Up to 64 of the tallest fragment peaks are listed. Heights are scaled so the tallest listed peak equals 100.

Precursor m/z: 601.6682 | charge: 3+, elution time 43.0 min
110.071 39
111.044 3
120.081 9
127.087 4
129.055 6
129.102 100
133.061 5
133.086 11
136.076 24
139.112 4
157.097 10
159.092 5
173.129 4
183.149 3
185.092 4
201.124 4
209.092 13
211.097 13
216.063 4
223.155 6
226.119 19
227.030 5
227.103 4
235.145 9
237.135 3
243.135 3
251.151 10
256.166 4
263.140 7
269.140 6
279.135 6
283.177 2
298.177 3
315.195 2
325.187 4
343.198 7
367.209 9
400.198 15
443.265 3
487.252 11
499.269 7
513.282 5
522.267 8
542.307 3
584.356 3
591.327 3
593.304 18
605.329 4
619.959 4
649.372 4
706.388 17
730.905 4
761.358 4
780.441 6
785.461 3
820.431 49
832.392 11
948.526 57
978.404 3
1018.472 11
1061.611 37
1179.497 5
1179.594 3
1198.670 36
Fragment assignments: 110.071 (Imm-H); 136.076 (Imm-Y); 223.155 (HL-CO internal); 226.119 (b2-H2O+); 227.103 (b2-NH3+); 235.145 (VY-CO internal); 237.135 (VH internal); 251.151 (HL internal); 263.140 (VY internal); 279.135 (y2+); 325.187 (b3-H2O+); 343.198 (b3+); 400.198 (YVH internal); 499.269 (VYVH internal); 513.282 (YVHL internal); 522.267 (y4+); 591.327 (y10-NH3++); 593.304 (y5+); 605.329 (b5+); 649.372 (y11++); 706.388 (y6+); 730.905 (y12++); 780.441 (y13++); 820.431 (y7+); 948.526 (y8+); 1061.611 (y9+); 1198.670 (y10+)
Best candidate: DKVYVHLKNLASRPY
Reliability: 0.98
Mods: none
Molecular formula: C83H131N23O22
Theoretical neutral mass: 1801.9839 Da
Error: -0.6 ppm
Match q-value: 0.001
Source protein: Ceruloplasmin (CP, P00450)
Residues: 103-117
Precursor neutral mass: 1801.983 Da

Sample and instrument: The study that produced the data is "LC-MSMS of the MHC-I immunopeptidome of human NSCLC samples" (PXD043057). Organism of origin: Homo sapiens. Conditions of this sample: material: lung tumor tissue; clinical group: non-small cell lung carcinoma; extract: MHC class I immunoprecipitation (W6/32), eluted peptides. A protease was not used on the sample before the peptides were measured. MS instrument: orbitrap.